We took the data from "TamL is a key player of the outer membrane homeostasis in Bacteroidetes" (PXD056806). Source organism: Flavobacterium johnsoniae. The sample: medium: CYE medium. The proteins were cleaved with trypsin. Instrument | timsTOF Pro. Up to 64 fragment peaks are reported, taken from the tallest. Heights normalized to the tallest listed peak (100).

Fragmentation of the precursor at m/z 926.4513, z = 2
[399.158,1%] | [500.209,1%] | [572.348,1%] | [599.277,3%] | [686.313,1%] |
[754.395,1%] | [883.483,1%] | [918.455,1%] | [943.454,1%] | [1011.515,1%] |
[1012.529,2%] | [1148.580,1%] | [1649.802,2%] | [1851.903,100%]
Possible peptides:
1. NSGSATVSHEFYLVNAR (prob. 60%)
Fragment ions: 572.348 -> y5, 1011.515 -> y8 +EFY, 1148.580 -> y9 +H, 399.158 -> b5-H2O, 500.209 -> b6-H2O, 599.277 -> b7-H2O, 686.313 -> b8-H2O, 1851.903 -> p